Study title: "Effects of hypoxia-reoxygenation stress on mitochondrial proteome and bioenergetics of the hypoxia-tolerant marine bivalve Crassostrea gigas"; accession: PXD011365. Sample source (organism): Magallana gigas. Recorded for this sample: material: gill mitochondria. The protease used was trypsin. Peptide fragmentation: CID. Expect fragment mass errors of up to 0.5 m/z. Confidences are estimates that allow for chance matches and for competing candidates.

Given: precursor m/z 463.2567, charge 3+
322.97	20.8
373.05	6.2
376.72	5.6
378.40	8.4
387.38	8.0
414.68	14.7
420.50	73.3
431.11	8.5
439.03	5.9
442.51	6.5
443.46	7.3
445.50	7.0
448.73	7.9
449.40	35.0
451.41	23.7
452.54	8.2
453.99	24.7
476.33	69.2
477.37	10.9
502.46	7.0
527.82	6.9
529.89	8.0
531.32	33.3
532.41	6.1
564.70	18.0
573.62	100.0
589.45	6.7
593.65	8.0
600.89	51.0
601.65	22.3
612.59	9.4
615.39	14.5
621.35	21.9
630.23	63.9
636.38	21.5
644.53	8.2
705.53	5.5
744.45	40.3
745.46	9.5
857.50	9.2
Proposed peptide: [Acetyl]-SLSREELANKAK (confidence 0.99)
Modifications: acetylation on the N-terminus; Chemical formula: C58H102N18O21; Monoisotopic mass: 1386.7467 Da; Intensity explained: 53%; Backbone bonds with an ion: 7 of 11; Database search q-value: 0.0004; Protein match: 14-3-3 protein zeta (CGI_10014966, K1P9N7); Organism: Magallana gigas; Residues whose order the peaks leave open: R4-E5, A8-A11
What each peak is: 573.62 -> y10++, 420.50 -> y11+++ or b7-H2O++, 630.23 -> y11++, 744.45 -> b6, 531.32 -> y5, 621.35 -> b11++, 322.97 -> y6++, 615.39 -> b5, 745.46 -> b6 M+1, 612.59 -> b11-H2O++, 857.50 -> b7, 378.40 -> y7-H2O++, 644.53 -> y6, 387.38 -> y7++, 529.89 -> y9++, 532.41 -> y5 M+1